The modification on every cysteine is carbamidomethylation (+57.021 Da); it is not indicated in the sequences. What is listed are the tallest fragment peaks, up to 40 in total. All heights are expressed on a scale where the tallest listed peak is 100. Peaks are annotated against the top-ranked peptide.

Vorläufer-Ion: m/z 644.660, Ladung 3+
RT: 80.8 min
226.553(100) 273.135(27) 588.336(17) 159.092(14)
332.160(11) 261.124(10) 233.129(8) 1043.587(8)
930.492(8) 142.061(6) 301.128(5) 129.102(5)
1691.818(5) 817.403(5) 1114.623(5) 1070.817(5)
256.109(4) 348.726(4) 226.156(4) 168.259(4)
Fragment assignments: y5 (588.336), y7 +ND (817.403), y8 +L (930.492), y9 +L (1043.587), y10 +A (1114.623), b2 +NW (301.128), y1-18 (129.102), a2 (273.135), PYA internal (332.160), immonium W (159.092)
Proposed peptide: NWPYAWALLNDPKESK [90%]
Molecular formula: C91H130N22O25 | Bonds covered: 6 of 15 | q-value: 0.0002 | Residues the ladder does not order: N1-W2, P3-W6, N10-D11, P12-K16

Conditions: Species sampled: Fervidobacterium gondwanense DSM 13020. Recorded for this sample: strain: DSM 13020; genome: CP126501. Cleavage enzyme: trypsin. Spectra were acquired on Orbitrap Exploris 480.